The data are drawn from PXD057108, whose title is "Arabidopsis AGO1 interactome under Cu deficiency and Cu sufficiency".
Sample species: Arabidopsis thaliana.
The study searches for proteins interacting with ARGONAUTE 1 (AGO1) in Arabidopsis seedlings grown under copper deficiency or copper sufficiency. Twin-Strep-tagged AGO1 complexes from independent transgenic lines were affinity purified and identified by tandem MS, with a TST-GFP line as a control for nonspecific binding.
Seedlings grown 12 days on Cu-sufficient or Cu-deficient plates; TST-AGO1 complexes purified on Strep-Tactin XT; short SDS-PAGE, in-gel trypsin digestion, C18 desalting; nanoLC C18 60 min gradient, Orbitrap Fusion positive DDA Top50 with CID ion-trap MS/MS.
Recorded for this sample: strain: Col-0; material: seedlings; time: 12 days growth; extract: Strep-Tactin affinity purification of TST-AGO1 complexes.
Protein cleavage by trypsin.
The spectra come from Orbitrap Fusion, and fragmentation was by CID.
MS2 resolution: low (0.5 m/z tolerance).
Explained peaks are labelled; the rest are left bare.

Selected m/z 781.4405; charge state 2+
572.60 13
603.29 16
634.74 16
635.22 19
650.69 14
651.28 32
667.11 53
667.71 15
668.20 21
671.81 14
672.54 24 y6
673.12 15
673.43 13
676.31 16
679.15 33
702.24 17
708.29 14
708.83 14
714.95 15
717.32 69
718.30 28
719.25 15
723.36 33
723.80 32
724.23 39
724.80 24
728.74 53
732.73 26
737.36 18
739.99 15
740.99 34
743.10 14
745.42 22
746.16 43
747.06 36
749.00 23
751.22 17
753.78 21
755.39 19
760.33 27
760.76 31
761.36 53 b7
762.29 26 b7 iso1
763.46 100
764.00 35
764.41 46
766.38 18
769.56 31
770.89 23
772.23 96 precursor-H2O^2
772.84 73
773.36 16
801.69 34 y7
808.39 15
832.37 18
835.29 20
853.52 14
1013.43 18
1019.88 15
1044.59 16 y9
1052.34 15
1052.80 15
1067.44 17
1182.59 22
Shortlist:
1. FLSGLKDERVQAAK (high, 90%)
Mods: none
Calculated mass: 1560.8624 Da
Precursor mass error: +2.6 ppm
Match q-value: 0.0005
Source protein: 6-phosphogluconate dehydrogenase, decarboxylating 2 (PGD2, Q9FWA3)
Protein positions: 294-307
Taxon: Arabidopsis thaliana
Neutral mass: 1560.866 Da